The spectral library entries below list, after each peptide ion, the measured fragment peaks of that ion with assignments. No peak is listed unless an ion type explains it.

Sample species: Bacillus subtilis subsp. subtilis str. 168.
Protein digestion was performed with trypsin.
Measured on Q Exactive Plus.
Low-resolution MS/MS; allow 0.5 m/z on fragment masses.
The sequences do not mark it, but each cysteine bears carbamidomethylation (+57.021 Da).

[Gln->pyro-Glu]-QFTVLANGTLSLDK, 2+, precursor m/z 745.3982
262.2 | 10 y2
360.1 | 9 b3
375.4 | 8 y3
431.0 | 7 a4
459.2 | 61 b4
462.3 | 28 y4
554.2 | 6 b5-H2O
572.1 | 76 b5
575.4 | 10 y5
607.5 | 8 y12-H2O^2+
616.3 | 10 y12^2+
643.1 | 74 b6
715.3 | 7 y7-H2O
814.5 | 10 b8
847.5 | 57 y8
900.4 | 22 y9-H2O
918.5 | 100 y9
1010.4 | 30 b10-H2O
1013.6 | 15 y10-H2O
1028.3 | 12 b10
1031.5 | 76 y10
1115.4 | 14 b11
1116.6 | 8 b11 isotope
Probability: 99%

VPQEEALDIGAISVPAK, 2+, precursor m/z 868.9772
315.3 | 85 y3
414.2 | 14 y4
454.1 | 19 b4
501.3 | 24 y5
583.0 | 11 b5
614.6 | 12 y6
654.3 | 23 b6
685.3 | 17 y7
742.4 | 100 y8
767.4 | 13 b7
819.5 | 44 y16^2+
970.4 | 62 y10
995.4 | 65 b9
1052.4 | 21 b10
1083.7 | 31 y11
1123.4 | 20 b11
1154.5 | 41 y12
1236.5 | 20 b12
1283.8 | 38 y13
1305.5 | 28 b13-H2O
1323.6 | 9 b13
1412.7 | 18 y14
1422.7 | 34 b14
1423.8 | 20 b14 isotope
1540.8 | 10 y15
Probability: 99%

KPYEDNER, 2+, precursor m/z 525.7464
175.2 | 7 y1
209.1 | 4 b2-NH3
226.2 | 8 b2
304.3 | 2 y2
371.3 | 31 b3-H2O
418.2 | 36 y3
419.3 | 4 y3 isotope
461.9 | 45 y7^2+
490.4 | 2 a4
533.3 | 8 y4
534.3 | 1 y4 isotope
615.4 | 6 b5-H2O
633.4 | 8 b5
634.3 | 3 b5 isotope
644.4 | 5 y5-H2O
662.4 | 55 y5
663.3 | 13 y5 isotope
825.4 | 43 y6
826.5 | 14 y6 isotope
858.4 | 4 b7-H2O
859.3 | 6 b7-NH3
876.4 | 6 b7
877.4 | 2 b7 isotope
922.4 | 100 y7
923.6 | 31 y7 isotope
Probability: 99%

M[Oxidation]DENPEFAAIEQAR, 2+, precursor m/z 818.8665
263.1 | 8 b2
374.2 | 14 y3
392.2 | 12 b3
503.3 | 56 y4
504.4 | 8 y4 isotope
506.2 | 24 b4
507.2 | 5 b4 isotope
616.3 | 38 y5
617.4 | 12 y5 isotope
687.5 | 49 y6
688.4 | 10 y6 isotope
732.3 | 10 b6
758.5 | 69 y7
759.4 | 23 y7 isotope
861.5 | 7 b7-H2O
879.4 | 33 b7
887.3 | 8 y8-H2O
905.6 | 27 y8
950.3 | 21 b8
951.3 | 9 b8 isotope
1004.4 | 6 b9-NH3
1021.3 | 20 b9
1022.3 | 6 b9 isotope
1034.6 | 8 y9
1131.7 | 100 y10
1132.7 | 44 y10 isotope
1134.4 | 29 b10
1135.4 | 13 b10 isotope
1245.6 | 19 y11
1246.7 | 14 y11 isotope
1263.3 | 5 b11
Probability: 99%